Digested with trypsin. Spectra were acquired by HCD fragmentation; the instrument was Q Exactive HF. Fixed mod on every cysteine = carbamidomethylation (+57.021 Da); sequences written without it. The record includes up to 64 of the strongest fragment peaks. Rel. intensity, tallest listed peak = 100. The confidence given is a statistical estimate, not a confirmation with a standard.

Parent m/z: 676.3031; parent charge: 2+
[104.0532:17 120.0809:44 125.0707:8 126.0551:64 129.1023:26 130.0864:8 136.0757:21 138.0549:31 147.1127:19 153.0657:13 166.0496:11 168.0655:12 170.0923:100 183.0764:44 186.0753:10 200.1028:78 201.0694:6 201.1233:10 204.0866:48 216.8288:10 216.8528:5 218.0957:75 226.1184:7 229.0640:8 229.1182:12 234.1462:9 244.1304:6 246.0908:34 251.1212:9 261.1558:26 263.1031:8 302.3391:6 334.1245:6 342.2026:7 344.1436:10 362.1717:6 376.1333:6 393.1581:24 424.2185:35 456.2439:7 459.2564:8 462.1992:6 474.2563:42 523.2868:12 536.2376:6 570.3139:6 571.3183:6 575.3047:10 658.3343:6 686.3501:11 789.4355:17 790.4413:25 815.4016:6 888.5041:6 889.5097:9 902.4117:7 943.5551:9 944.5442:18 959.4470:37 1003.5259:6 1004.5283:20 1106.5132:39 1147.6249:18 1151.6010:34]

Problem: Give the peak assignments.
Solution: y1 +K (147.11), y2 +N (261.16), y3 +Y (424.22), y4 +V (523.29), y5 +Y (686.35), y8 +GSE (959.45), y9 +F (1106.51), b2 +NM (246.09), b3 +F (393.16), y1-H2O (129.10), y1-NH3 (130.09), y2-NH3 (244.13), b2-NH3 (229.06), b3-NH3 (376.13), a2 (218.10), imm M (104.05), imm F (120.08), imm Y (136.08)

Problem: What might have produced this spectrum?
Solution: NMFGSEYVYNK
Confidence: almost certain
Likely also present: AQFDVLTTPTEK/2 at m/z 675.35, with b2 (200.10), b4 (462.20), y4 (474.26), y5 (575.30), y7 (789.44), y8 (888.50), y9 (1003.53)